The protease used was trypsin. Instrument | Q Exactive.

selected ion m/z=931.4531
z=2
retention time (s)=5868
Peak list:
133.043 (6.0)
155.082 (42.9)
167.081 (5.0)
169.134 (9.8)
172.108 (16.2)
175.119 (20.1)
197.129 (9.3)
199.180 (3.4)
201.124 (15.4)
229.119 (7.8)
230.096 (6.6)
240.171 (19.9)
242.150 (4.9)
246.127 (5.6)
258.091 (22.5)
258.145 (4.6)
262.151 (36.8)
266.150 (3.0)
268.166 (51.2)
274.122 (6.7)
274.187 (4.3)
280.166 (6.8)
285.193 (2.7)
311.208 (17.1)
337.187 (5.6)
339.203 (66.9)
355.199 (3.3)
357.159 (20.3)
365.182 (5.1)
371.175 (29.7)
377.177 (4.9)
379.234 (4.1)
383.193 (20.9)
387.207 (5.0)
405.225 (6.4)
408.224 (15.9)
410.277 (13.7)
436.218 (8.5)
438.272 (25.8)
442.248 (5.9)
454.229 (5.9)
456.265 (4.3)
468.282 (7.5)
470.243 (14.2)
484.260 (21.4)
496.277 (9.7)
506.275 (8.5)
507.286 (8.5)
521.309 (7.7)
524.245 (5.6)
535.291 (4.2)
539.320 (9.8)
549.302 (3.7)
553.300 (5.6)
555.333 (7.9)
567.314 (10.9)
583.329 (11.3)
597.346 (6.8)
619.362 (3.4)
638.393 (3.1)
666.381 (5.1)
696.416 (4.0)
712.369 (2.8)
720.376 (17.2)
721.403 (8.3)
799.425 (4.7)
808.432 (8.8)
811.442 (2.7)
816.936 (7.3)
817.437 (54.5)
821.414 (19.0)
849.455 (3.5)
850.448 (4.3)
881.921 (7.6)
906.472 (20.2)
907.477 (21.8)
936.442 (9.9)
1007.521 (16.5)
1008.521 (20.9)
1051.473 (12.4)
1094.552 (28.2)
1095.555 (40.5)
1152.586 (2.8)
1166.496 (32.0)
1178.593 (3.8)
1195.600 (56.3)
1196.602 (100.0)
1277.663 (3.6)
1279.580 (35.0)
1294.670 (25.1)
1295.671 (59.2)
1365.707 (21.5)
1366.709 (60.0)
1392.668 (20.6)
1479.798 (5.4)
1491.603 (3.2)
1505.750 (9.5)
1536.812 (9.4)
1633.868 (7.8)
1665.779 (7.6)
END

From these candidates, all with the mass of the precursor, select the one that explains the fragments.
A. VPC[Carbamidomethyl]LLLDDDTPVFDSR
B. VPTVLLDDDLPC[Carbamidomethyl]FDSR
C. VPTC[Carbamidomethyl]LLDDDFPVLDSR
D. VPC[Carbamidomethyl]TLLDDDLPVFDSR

Choice A (VPC[Carbamidomethyl]LLLDDDTPVFDSR). Ion types: b and y; matched: 19 for A, 7 for B, 6 for C and 10 for D.

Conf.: 99%
Peak assignments: [(133.04, "immonium C(cam)"), (169.13, "a2+"), (175.12, "y1+"), (197.13, "b2+"), (262.15, "y2+"), (357.16, "b3+"), (371.18, "int(PC[Carbamidomethyl]L)"), (377.18, "y3+"), (387.21, "int(C[Carbamidomethyl]LL)"), (442.25, "a4+"), (470.24, "b4+"), (484.26, "int(PC[Carbamidomethyl]LL)"), (524.25, "y4+"), (555.33, "a5+"), (583.33, "b5+"), (597.35, "int(PC[Carbamidomethyl]LLL)"), (696.42, "b6+"), (712.37, "int(PC[Carbamidomethyl]LLLD)"), (811.44, "b7+"), (821.41, "y7+"), (881.92, "y15++"), (936.44, "y8+"), (1051.47, "y9+"), (1166.50, "y10+"), (1279.58, "y11+"), (1392.67, "y12+"), (1505.75, "y13+"), (1665.78, "y14+")]
Probable co-eluting peptide: DLPGLAVTSTGETLTMVR (2+, m/z 930.99): b2+ 229.12, y2+ 274.19, b4+ 383.19, y3+ 405.23, b5+ 496.28, y4+ 506.28, b6+ 567.31, y5+ 619.36, b7+ 666.38, y7+ 849.46, y8+ 906.47, y9+ 1007.52, y10+ 1094.55, y11+ 1195.60, y12+ 1294.67, y13+ 1365.71